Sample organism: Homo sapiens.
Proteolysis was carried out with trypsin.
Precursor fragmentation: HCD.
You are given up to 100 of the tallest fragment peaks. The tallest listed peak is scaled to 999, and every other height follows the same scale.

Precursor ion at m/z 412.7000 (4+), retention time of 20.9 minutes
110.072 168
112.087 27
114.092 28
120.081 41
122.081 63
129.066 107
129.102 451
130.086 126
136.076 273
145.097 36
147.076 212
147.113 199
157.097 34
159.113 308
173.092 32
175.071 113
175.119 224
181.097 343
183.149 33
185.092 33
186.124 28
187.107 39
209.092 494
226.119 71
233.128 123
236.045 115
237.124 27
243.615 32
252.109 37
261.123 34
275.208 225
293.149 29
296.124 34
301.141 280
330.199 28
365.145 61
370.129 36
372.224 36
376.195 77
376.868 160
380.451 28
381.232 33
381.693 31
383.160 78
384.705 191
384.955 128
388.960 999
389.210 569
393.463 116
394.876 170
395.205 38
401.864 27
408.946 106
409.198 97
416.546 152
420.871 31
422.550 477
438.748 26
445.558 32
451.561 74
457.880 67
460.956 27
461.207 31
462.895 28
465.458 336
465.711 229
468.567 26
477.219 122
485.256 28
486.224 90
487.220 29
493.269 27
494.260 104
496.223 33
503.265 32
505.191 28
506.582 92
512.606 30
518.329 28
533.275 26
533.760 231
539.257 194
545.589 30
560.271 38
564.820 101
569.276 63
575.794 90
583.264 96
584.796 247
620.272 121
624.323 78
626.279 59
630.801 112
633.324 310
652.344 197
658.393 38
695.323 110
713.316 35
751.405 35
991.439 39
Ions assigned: 147.113 [y1]; 275.208 [y2]; 518.329 [y4]; 381.232 [y6^2]; 438.748 [y7^2]; 503.265 [y8^2]; 584.796 [y9^2]; 633.324 [y10^2]; 422.550 [y10^3]; 451.561 [y11^3]; 209.092 [b2]; 296.124 [b3]; 383.160 [b4]; 129.102 [y1-18]; 130.086 [y1-17]; 372.224 [y3-18]; 187.107 [y3-17^2]; 494.260 [y8-18^2]; 575.794 [y9-18^2]; 624.323 [y10-18^2]; 365.145 [b4-18]; 181.097 [a2]; 505.191 [internal PYED]; 136.076 [Y immonium]
Top hit: (-17.03)-QPSSPYEDKDKDKK (0.90)
Molecular formula: C71H110N18O27; Error: -4.8 ppm; Matched intensity: 33%; Cleavages seen: 10 of 13; Source protein: Serine/arginine repetitive matrix protein 2 (SRRM2, Q9UQ35); Measured neutral mass: 1646.771 Da; Order not shown by the fragments: Q1-P2, K9-D10, K11-D12